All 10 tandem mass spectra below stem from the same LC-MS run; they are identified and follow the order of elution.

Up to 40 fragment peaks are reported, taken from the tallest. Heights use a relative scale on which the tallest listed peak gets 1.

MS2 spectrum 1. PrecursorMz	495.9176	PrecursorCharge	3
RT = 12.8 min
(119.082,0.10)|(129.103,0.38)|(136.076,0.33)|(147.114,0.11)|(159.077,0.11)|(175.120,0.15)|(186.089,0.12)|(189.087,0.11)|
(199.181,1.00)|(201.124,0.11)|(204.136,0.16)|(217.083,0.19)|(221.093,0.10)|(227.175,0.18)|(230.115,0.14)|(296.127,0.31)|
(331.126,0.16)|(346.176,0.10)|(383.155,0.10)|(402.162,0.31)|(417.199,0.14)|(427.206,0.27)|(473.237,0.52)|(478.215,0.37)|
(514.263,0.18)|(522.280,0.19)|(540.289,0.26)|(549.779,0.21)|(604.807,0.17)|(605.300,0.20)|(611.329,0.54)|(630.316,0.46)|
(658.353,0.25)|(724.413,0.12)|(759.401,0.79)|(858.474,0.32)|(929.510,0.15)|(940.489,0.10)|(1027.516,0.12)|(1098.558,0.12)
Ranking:
  ASTQASDTIALHDR	secure, 99%
Modified residues: none | Molecular formula: C60H100N20O24 | Error: +6.1 ppm | Cleavages seen: 9 of 13 | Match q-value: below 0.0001
Matched peaks:
(119.082,0.10) (?)|(129.103,0.38) (?)|(136.076,0.33) (?)|(147.114,0.11) (?)|(159.077,0.11) (b2+)|(175.120,0.15) (y1+)|(186.089,0.12) (?)|(189.087,0.11) (?)|
(199.181,1.00) (?)|(201.124,0.11) (?)|(204.136,0.16) (?)|(217.083,0.19) (?)|(221.093,0.10) (?)|(227.175,0.18) (?)|(230.115,0.14) (?)|(296.127,0.31) (?)|
(331.126,0.16) (?)|(346.176,0.10) (?)|(383.155,0.10) (?)|(402.162,0.31) (int QASD)|(417.199,0.14) (int SDTI)|(427.206,0.27) (y3+)|(473.237,0.52) (?)|(478.215,0.37) (?)|
(514.263,0.18) (y9++)|(522.280,0.19) (y4-H2O+)|(540.289,0.26) (y4+)|(549.779,0.21) (y10++)|(604.807,0.17) (y11-H2O++)|(605.300,0.20) (y11-NH3++)|(611.329,0.54) (y5+)|(630.316,0.46) (?)|
(658.353,0.25) (?)|(724.413,0.12) (y6+)|(759.401,0.79) (?)|(858.474,0.32) (?)|(929.510,0.15) (?)|(940.489,0.10) (y8+)|(1027.516,0.12) (y9+)|(1098.558,0.12) (y10+)
Apparently also in the isolation window: LISENAVTGKPGDGK [z=3] - y1+ 147.11, y2+ 204.14, b2+ 227.18, y5+ 473.24, y7+ 658.35, y8+ 759.40, y9+ 858.47, y10+ 929.51

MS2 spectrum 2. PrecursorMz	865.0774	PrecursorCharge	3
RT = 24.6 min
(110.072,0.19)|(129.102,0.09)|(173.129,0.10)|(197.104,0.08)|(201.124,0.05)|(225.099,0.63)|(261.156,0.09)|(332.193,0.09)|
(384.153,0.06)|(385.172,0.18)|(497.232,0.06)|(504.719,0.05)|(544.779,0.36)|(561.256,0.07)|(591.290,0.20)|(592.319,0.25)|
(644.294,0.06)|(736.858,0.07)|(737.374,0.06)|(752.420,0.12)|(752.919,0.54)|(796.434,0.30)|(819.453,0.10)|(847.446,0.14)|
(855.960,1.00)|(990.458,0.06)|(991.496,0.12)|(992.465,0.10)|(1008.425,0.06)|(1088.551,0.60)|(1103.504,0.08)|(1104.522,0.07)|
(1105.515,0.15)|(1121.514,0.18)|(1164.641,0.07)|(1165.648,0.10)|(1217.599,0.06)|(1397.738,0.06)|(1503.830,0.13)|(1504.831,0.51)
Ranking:
  TVEM[+15.9949]HHEQLPSAEPGDNIGFNVR	probable, 90%
Modified residues: oxidation on M4 | Molecular formula: C110H169N33O38S | Error: +3.0 ppm | Cleavages seen: 9 of 22 | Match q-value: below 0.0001
Matched peaks:
(110.072,0.19) (Imm-H)|(129.102,0.09) (?)|(173.129,0.10) (a2+)|(197.104,0.08) (?)|(201.124,0.05) (b2+)|(225.099,0.63) (?)|(261.156,0.09) (?)|(332.193,0.09) (?)|
(384.153,0.06) (int PGDN)|(385.172,0.18) (int PSAE)|(497.232,0.06) (?)|(504.719,0.05) (b8++)|(544.779,0.36) (y10++)|(561.256,0.07) (b9++)|(591.290,0.20) (?)|(592.319,0.25) (y5+)|
(644.294,0.06) (b11-H2O++)|(736.858,0.07) (y14++)|(737.374,0.06) (?)|(752.420,0.12) (?)|(752.919,0.54) (?)|(796.434,0.30) (?)|(819.453,0.10) (y7+)|(847.446,0.14) (?)|
(855.960,1.00) (?)|(990.458,0.06) (?)|(991.496,0.12) (y9+)|(992.465,0.10) (b18-H2O++)|(1008.425,0.06) (b8+)|(1088.551,0.60) (y10+)|(1103.504,0.08) (b20++)|(1104.522,0.07) (?)|
(1105.515,0.15) (?)|(1121.514,0.18) (b9+)|(1164.641,0.07) (?)|(1165.648,0.10) (?)|(1217.599,0.06) (y11+)|(1397.738,0.06) (?)|(1503.830,0.13) (?)|(1504.831,0.51) (?)

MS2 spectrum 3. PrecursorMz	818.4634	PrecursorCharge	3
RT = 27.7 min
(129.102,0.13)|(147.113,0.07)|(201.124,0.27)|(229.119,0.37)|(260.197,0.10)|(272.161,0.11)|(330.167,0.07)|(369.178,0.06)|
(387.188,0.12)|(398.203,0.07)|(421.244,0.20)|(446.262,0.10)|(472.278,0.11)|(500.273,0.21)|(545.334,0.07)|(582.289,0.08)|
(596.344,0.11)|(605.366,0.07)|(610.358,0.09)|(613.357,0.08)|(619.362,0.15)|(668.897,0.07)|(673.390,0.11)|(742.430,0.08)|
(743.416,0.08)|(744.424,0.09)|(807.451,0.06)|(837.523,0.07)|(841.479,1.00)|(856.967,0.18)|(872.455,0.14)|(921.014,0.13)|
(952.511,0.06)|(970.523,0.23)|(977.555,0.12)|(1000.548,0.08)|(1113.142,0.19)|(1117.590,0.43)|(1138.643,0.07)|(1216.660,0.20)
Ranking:
  VETGIIKPGDKVVFEPAGAVGEIK	secure, 99%
Modified residues: none | Molecular formula: C112H185N27O34 | Error: +4.3 ppm | Cleavages seen: 17 of 23 | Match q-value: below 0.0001
Matched peaks:
(129.102,0.13) (y1-H2O+)|(147.113,0.07) (y1+)|(201.124,0.27) (a2+)|(229.119,0.37) (b2+)|(260.197,0.10) (y2+)|(272.161,0.11) (int TGI)|(330.167,0.07) (b3+)|(369.178,0.06) (b4-H2O+)|
(387.188,0.12) (b4+)|(398.203,0.07) (int KPGD)|(421.244,0.20) (y9++)|(446.262,0.10) (y4+)|(472.278,0.11) (a5+)|(500.273,0.21) (b5+)|(545.334,0.07) (y5+)|(582.289,0.08) (?)|
(596.344,0.11) (int PGDKVV)|(605.366,0.07) (?)|(610.358,0.09) (b12-H2O++)|(613.357,0.08) (b6+)|(619.362,0.15) (b12++)|(668.897,0.07) (b13++)|(673.390,0.11) (y7+)|(742.430,0.08) (b14++)|
(743.416,0.08) (?)|(744.424,0.09) (y8+)|(807.451,0.06) (?)|(837.523,0.07) (?)|(841.479,1.00) (y9+)|(856.967,0.18) (y17++)|(872.455,0.14) (?)|(921.014,0.13) (y18++)|
(952.511,0.06) (y10-H2O+)|(970.523,0.23) (y10+)|(977.555,0.12) (y19++)|(1000.548,0.08) (?)|(1113.142,0.19) (y22++)|(1117.590,0.43) (y11+)|(1138.643,0.07) (b11+)|(1216.660,0.20) (y12+)

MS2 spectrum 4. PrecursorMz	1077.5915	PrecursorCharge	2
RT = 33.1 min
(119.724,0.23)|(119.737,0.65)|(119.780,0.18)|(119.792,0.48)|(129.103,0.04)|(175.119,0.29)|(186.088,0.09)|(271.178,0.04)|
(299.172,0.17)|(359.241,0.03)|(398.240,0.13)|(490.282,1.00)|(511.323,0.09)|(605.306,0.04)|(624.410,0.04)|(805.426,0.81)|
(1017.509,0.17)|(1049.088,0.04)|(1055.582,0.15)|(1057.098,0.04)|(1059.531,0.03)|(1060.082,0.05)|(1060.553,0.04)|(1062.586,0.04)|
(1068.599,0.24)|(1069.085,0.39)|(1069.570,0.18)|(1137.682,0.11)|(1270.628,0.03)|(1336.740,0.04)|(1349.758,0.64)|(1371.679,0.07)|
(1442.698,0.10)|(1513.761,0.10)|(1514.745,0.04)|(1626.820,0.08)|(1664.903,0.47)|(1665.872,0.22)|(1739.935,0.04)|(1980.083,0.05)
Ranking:
  GQLVILAATNRPDSIDMALR	secure, 99%
Modified residues: none | Molecular formula: C92H160N28O29S | Error: +2.7 ppm | Cleavages seen: 12 of 19 | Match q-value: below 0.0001
Matched peaks:
(119.724,0.23) (?)|(119.737,0.65) (?)|(119.780,0.18) (?)|(119.792,0.48) (?)|(129.103,0.04) (?)|(175.119,0.29) (y1+)|(186.088,0.09) (b2+)|(271.178,0.04) (a3+)|
(299.172,0.17) (b3+)|(359.241,0.03) (y3+)|(398.240,0.13) (b4+)|(490.282,1.00) (y4+)|(511.323,0.09) (b5+)|(605.306,0.04) (y5+)|(624.410,0.04) (b6+)|(805.426,0.81) (y7+)|
(1017.509,0.17) (y9+)|(1049.088,0.04) (y19++)|(1055.582,0.15) (?)|(1057.098,0.04) (?)|(1059.531,0.03) (?)|(1060.082,0.05) (?)|(1060.553,0.04) (?)|(1062.586,0.04) (?)|
(1068.599,0.24) (?)|(1069.085,0.39) (prec-NH3++)|(1069.570,0.18) (?)|(1137.682,0.11) (b11+)|(1270.628,0.03) (y11-NH3+)|(1336.740,0.04) (?)|(1349.758,0.64) (b13+)|(1371.679,0.07) (y12-NH3+)|
(1442.698,0.10) (y13-NH3+)|(1513.761,0.10) (?)|(1514.745,0.04) (?)|(1626.820,0.08) (y15-NH3+)|(1664.903,0.47) (b16+)|(1665.872,0.22) (?)|(1739.935,0.04) (?)|(1980.083,0.05) (?)

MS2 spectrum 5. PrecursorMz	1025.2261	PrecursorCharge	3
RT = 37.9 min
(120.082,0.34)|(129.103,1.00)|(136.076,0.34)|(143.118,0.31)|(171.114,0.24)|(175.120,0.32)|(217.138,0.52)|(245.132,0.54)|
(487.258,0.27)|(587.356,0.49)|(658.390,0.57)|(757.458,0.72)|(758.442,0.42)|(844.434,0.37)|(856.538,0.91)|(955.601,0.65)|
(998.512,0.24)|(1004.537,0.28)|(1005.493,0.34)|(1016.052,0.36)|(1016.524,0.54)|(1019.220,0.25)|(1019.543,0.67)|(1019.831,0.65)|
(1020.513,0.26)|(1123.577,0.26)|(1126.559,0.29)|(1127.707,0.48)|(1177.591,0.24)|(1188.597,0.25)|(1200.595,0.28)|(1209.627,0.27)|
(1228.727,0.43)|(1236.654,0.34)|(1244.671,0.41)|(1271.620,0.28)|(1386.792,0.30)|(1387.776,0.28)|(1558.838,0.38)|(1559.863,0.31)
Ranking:
  M[+15.9949]LIEVAKTQEKEVGDGTTTAVVVAGELLR	probable, 90%
Modified residues: oxidation on M1 | Molecular formula: C132H229N35O46S | Error: +6.1 ppm | Cleavages seen: 10 of 28 | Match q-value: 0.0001
Matched peaks:
(120.082,0.34) (?)|(129.103,1.00) (?)|(136.076,0.34) (?)|(143.118,0.31) (?)|(171.114,0.24) (?)|(175.120,0.32) (y1+)|(217.138,0.52) (?)|(245.132,0.54) (?)|
(487.258,0.27) (?)|(587.356,0.49) (y5+)|(658.390,0.57) (y6+)|(757.458,0.72) (y7+)|(758.442,0.42) (?)|(844.434,0.37) (b15++)|(856.538,0.91) (y8+)|(955.601,0.65) (y9+)|
(998.512,0.24) (?)|(1004.537,0.28) (?)|(1005.493,0.34) (?)|(1016.052,0.36) (?)|(1016.524,0.54) (?)|(1019.220,0.25) (prec-H2O+++)|(1019.543,0.67) (prec-NH3+++)|(1019.831,0.65) (?)|
(1020.513,0.26) (?)|(1123.577,0.26) (?)|(1126.559,0.29) (?)|(1127.707,0.48) (?)|(1177.591,0.24) (?)|(1188.597,0.25) (?)|(1200.595,0.28) (?)|(1209.627,0.27) (?)|
(1228.727,0.43) (y12+)|(1236.654,0.34) (y24++)|(1244.671,0.41) (?)|(1271.620,0.28) (?)|(1386.792,0.30) (y14+)|(1387.776,0.28) (?)|(1558.838,0.38) (y16+)|(1559.863,0.31) (?)

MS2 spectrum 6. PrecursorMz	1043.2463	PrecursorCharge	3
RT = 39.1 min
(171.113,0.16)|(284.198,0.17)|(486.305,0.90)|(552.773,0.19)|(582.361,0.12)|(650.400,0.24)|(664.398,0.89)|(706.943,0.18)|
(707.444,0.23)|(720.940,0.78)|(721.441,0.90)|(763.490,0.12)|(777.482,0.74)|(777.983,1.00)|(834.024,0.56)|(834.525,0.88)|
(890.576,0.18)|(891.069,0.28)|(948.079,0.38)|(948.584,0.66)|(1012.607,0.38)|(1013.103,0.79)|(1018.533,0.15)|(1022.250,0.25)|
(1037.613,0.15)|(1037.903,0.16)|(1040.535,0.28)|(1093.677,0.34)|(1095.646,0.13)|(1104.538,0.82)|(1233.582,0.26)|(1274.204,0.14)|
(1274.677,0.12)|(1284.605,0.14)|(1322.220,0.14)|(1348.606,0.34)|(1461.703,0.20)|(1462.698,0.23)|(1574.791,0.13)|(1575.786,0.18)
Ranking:
  VALAQVLIREPHLILLDEPTGTM[+15.9949]DPITR	probable, 90%
Modified residues: oxidation on M23 | Molecular formula: C139H235N37O42S | Error: +1.9 ppm | Cleavages seen: 12 of 27 | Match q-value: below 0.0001
Matched peaks:
(171.113,0.16) (b2+)|(284.198,0.17) (b3+)|(486.305,0.90) (y4+)|(552.773,0.19) (y10++)|(582.361,0.12) (b6+)|(650.400,0.24) (?)|(664.398,0.89) (b12++)|(706.943,0.18) (?)|
(707.444,0.23) (?)|(720.940,0.78) (b13++)|(721.441,0.90) (b13++ isotope)|(763.490,0.12) (?)|(777.482,0.74) (b14++)|(777.983,1.00) (b14++ isotope)|(834.024,0.56) (b15++)|(834.525,0.88) (b15++ isotope)|
(890.576,0.18) (?)|(891.069,0.28) (?)|(948.079,0.38) (b17++)|(948.584,0.66) (b17++ isotope)|(1012.607,0.38) (b18++)|(1013.103,0.79) (b18++ isotope)|(1018.533,0.15) (?)|(1022.250,0.25) (?)|
(1037.613,0.15) (?)|(1037.903,0.16) (?)|(1040.535,0.28) (y10-CH4SO+)|(1093.677,0.34) (b10+)|(1095.646,0.13) (?)|(1104.538,0.82) (y10+)|(1233.582,0.26) (y11+)|(1274.204,0.14) (?)|
(1274.677,0.12) (?)|(1284.605,0.14) (y12-CH4SO+)|(1322.220,0.14) (?)|(1348.606,0.34) (y12+)|(1461.703,0.20) (y13+)|(1462.698,0.23) (y13+ isotope)|(1574.791,0.13) (y14+)|(1575.786,0.18) (y14+ isotope)

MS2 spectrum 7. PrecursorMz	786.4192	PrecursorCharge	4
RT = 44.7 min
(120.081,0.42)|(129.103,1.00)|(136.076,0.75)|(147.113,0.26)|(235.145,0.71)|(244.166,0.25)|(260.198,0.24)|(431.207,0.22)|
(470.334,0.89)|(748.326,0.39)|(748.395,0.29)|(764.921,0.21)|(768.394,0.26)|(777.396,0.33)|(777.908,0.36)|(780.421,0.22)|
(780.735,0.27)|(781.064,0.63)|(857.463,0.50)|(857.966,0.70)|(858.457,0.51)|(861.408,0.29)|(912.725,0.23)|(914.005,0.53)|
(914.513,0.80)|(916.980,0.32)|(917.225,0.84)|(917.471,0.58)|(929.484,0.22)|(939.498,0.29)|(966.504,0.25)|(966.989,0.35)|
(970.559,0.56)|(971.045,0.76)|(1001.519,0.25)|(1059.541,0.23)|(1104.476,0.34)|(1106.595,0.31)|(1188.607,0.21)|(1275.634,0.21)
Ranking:
  M[+15.9949]LETAGEIADGVLINASNPKDFEAAVPLIK	probable, 90%
Modified residues: oxidation on M1 | Molecular formula: C139H228N34O46S | Error: +6.7 ppm | Cleavages seen: 10 of 29 | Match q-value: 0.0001
Matched peaks:
(120.081,0.42) (Imm-F)|(129.103,1.00) (y1-H2O+)|(136.076,0.75) (?)|(147.113,0.26) (y1+)|(235.145,0.71) (?)|(244.166,0.25) (?)|(260.198,0.24) (y2+)|(431.207,0.22) (?)|
(470.334,0.89) (y4+)|(748.326,0.39) (b7+)|(748.395,0.29) (?)|(764.921,0.21) (y14++)|(768.394,0.26) (?)|(777.396,0.33) (?)|(777.908,0.36) (?)|(780.421,0.22) (?)|
(780.735,0.27) (?)|(781.064,0.63) (?)|(857.463,0.50) (y16++)|(857.966,0.70) (y16++ isotope)|(858.457,0.51) (?)|(861.408,0.29) (b8+)|(912.725,0.23) (?)|(914.005,0.53) (y17++)|
(914.513,0.80) (y17++ isotope)|(916.980,0.32) (?)|(917.225,0.84) (?)|(917.471,0.58) (?)|(929.484,0.22) (?)|(939.498,0.29) (?)|(966.504,0.25) (?)|(966.989,0.35) (?)|
(970.559,0.56) (y18++)|(971.045,0.76) (?)|(1001.519,0.25) (?)|(1059.541,0.23) (?)|(1104.476,0.34) (b11+)|(1106.595,0.31) (?)|(1188.607,0.21) (?)|(1275.634,0.21) (?)

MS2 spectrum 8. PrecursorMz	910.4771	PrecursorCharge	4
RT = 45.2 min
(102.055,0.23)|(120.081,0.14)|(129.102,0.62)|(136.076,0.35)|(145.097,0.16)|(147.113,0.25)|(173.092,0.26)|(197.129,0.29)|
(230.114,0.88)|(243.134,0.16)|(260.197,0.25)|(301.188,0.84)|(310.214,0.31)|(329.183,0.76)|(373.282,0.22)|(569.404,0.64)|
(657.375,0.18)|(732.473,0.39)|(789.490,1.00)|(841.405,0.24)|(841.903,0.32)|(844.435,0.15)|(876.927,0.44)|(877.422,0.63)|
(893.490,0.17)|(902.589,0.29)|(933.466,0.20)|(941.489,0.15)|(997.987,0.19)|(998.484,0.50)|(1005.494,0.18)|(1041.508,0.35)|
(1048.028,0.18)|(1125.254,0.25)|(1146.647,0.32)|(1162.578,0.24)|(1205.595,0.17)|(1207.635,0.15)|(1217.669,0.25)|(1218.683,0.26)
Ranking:
  TAGVPVLPGREESIESEEEAIEVADEIGYPVIIK	probable, 90%
Modified residues: none | Molecular formula: C161H260N38O57 | Error: +4.9 ppm | Cleavages seen: 11 of 33 | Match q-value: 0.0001
Matched peaks:
(102.055,0.23) (Imm-E)|(120.081,0.14) (?)|(129.102,0.62) (y1-H2O+)|(136.076,0.35) (Imm-Y)|(145.097,0.16) (a2+)|(147.113,0.25) (y1+)|(173.092,0.26) (b2+)|(197.129,0.29) (int VP)|
(230.114,0.88) (b3+)|(243.134,0.16) (int IE)|(260.197,0.25) (y2+)|(301.188,0.84) (a4+)|(310.214,0.31) (int PVL)|(329.183,0.76) (b4+)|(373.282,0.22) (y3+)|(569.404,0.64) (y5+)|
(657.375,0.18) (?)|(732.473,0.39) (y6+)|(789.490,1.00) (y7+)|(841.405,0.24) (?)|(841.903,0.32) (?)|(844.435,0.15) (?)|(876.927,0.44) (?)|(877.422,0.63) (?)|
(893.490,0.17) (?)|(902.589,0.29) (?)|(933.466,0.20) (?)|(941.489,0.15) (?)|(997.987,0.19) (?)|(998.484,0.50) (?)|(1005.494,0.18) (b19++)|(1041.508,0.35) (?)|
(1048.028,0.18) (?)|(1125.254,0.25) (?)|(1146.647,0.32) (y10+)|(1162.578,0.24) (?)|(1205.595,0.17) (?)|(1207.635,0.15) (?)|(1217.669,0.25) (?)|(1218.683,0.26) (?)

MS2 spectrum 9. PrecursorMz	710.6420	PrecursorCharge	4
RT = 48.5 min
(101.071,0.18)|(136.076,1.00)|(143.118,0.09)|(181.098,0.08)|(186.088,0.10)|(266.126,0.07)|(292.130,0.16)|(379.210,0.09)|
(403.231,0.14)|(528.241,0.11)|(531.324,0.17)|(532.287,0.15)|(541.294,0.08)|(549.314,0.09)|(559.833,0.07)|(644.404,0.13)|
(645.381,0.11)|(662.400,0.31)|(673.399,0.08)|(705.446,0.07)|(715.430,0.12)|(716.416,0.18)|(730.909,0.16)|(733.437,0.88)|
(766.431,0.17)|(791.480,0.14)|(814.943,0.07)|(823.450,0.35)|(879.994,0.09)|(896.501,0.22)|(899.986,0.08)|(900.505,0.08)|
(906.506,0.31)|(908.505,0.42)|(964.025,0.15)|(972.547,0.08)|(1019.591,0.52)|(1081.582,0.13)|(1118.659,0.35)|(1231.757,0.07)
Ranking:
  QHLLGLAYQGLNADNLVIDFIKANAK	secure, 99%
Modified residues: none | Molecular formula: C129H207N35O37 | Error: -0.1 ppm | Cleavages seen: 18 of 25 | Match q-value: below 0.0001
Matched peaks:
(101.071,0.18) (a1+)|(136.076,1.00) (Imm-Y)|(143.118,0.09) (?)|(181.098,0.08) (?)|(186.088,0.10) (int QG)|(266.126,0.07) (b2+)|(292.130,0.16) (int YQ)|(379.210,0.09) (b3+)|
(403.231,0.14) (y4+)|(528.241,0.11) (?)|(531.324,0.17) (y5+)|(532.287,0.15) (b5-NH3+)|(541.294,0.08) (b10++)|(549.314,0.09) (b5+)|(559.833,0.07) (y10++)|(644.404,0.13) (?)|
(645.381,0.11) (?)|(662.400,0.31) (b6+)|(673.399,0.08) (y12++)|(705.446,0.07) (a7+)|(715.430,0.12) (b7-H2O+)|(716.416,0.18) (b7-NH3+)|(730.909,0.16) (y13++)|(733.437,0.88) (b7+)|
(766.431,0.17) (y14++)|(791.480,0.14) (y7+)|(814.943,0.07) (y15-NH3++)|(823.450,0.35) (y15++)|(879.994,0.09) (y16++)|(896.501,0.22) (b8+)|(899.986,0.08) (y17-NH3++)|(900.505,0.08) (?)|
(906.506,0.31) (y8+)|(908.505,0.42) (y17++)|(964.025,0.15) (y18-NH3++)|(972.547,0.08) (?)|(1019.591,0.52) (y9+)|(1081.582,0.13) (b10+)|(1118.659,0.35) (y10+)|(1231.757,0.07) (?)

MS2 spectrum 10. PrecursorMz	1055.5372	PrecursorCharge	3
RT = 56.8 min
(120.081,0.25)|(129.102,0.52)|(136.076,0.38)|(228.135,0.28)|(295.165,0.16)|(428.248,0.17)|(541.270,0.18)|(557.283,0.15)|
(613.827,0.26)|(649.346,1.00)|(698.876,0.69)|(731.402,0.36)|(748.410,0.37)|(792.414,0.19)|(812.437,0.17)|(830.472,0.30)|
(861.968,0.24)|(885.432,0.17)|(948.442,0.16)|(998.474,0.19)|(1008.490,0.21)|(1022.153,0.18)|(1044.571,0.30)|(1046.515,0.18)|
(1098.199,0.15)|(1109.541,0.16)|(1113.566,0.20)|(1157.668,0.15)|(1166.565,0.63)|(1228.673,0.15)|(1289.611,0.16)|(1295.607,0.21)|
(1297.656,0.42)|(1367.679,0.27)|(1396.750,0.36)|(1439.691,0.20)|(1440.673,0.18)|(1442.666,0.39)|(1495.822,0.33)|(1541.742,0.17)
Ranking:
  TGQVLEAREEIAVVQVFEGTSELNTSETK	probable, 90%
Modified residues: none | Molecular formula: C135H222N36O51 | Error: +0.4 ppm | Cleavages seen: 13 of 28 | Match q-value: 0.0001
Matched peaks:
(120.081,0.25) (Imm-F)|(129.102,0.52) (y1-H2O+)|(136.076,0.38) (?)|(228.135,0.28) (int QV)|(295.165,0.16) (?)|(428.248,0.17) (b8++)|(541.270,0.18) (?)|(557.283,0.15) (b10++)|
(613.827,0.26) (b11++)|(649.346,1.00) (b12++)|(698.876,0.69) (b13++)|(731.402,0.36) (?)|(748.410,0.37) (b14++)|(792.414,0.19) (y7+)|(812.437,0.17) (b15++)|(830.472,0.30) (?)|
(861.968,0.24) (b16++)|(885.432,0.17) (?)|(948.442,0.16) (?)|(998.474,0.19) (?)|(1008.490,0.21) (y9+)|(1022.153,0.18) (?)|(1044.571,0.30) (?)|(1046.515,0.18) (?)|
(1098.199,0.15) (?)|(1109.541,0.16) (y10+)|(1113.566,0.20) (b10+)|(1157.668,0.15) (?)|(1166.565,0.63) (y11+)|(1228.673,0.15) (?)|(1289.611,0.16) (?)|(1295.607,0.21) (y12+)|
(1297.656,0.42) (?)|(1367.679,0.27) (?)|(1396.750,0.36) (b13+)|(1439.691,0.20) (?)|(1440.673,0.18) (?)|(1442.666,0.39) (y13+)|(1495.822,0.33) (b14+)|(1541.742,0.17) (y14+)

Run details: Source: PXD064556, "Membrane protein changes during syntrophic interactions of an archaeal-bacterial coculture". The study covers Nitratidesulfovibrio vulgaris str. Hildenborough and Methanococcus maripaludis S2. The sample: treatment: monoculture; material: whole cells; medium: CCMA medium, anaerobic, 37 °C; time: stationary phase. The peptides result from digestion with trypsin. The spectra come from Orbitrap Exploris 480, and fragmentation was by HCD.